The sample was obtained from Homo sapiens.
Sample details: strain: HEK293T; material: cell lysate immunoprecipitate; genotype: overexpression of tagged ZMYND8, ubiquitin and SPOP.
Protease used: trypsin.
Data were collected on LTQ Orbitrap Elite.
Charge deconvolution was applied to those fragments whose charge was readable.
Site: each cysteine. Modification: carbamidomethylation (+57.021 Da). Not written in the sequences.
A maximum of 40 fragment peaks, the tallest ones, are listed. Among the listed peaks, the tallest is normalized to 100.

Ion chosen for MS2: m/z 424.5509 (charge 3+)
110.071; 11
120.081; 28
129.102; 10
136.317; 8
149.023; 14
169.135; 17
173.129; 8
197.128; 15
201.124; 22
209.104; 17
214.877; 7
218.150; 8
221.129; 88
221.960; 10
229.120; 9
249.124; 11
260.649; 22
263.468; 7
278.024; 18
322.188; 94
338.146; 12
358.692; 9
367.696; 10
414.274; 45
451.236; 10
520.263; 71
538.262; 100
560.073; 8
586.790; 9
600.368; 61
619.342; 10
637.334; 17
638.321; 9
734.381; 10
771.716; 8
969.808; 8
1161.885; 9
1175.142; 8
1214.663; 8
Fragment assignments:
y2	322.188
y5	637.334
b2	209.104
b3	338.146
b4	451.236
b5	538.262
b7	734.381
b7 2+	367.696
b7-H2O 2+	358.692
imm. H	110.071
imm. F	120.081
Assignment: HAELSPVTDFR
Conf.: 99%
Calculated monoisotopic mass: 1270.6306 Da
Precursor error: +0.2 ppm
Bond coverage: 7 of 10
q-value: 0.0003
Taxon: Homo sapiens
Measured neutral mass: 1270.631 Da
Cleavage: one end was not made by the enzyme